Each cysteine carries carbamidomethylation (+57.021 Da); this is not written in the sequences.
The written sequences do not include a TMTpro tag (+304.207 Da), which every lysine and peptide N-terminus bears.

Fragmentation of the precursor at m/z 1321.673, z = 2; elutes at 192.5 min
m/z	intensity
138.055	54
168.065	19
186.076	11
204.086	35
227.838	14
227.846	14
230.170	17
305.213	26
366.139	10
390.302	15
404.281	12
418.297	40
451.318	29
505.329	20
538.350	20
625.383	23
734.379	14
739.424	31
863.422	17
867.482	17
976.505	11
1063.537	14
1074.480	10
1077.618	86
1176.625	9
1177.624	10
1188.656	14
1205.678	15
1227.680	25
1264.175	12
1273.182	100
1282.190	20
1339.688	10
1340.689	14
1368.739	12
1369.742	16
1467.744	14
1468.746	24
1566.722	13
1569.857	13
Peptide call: LSCS(+79.97)ELSLYQPLQNSSK, probability 0.99
Calculated mass: 2641.3320 Da
Intensity explained: 58%
Neutral mass: 2641.331 Da
Order not fixed by the main ion series: C3-L6, S7-L8, P11-L12
Peak identities:
305.213  cleaved tag
390.302  a1
418.297  b1
451.318  y1
505.329  b2
538.350  y2
625.383  y3
734.379  b4-H3PO4
739.424  y4
863.422  b5-H3PO4
867.482  y5
976.505  b6-H3PO4
1063.537  b7-H3PO4
1074.480  b6
1077.618  y7
1176.625  b8-H3PO4
1177.624  b8-H3PO4 13C
1188.656  y8-NH3
1205.678  y8
1339.688  b9-H3PO4
1340.689  b9-H3PO4 13C
1368.739  y9
1369.742  y9 13C
1467.744  b10-H3PO4
1468.746  b10-H3PO4 13C

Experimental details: The sample originates from Homo sapiens. Experimental condition: method: TMTpro 18-plex, Orbitrap HCD MS2. For digestion, trypsin was used. The fragmentation method was HCD.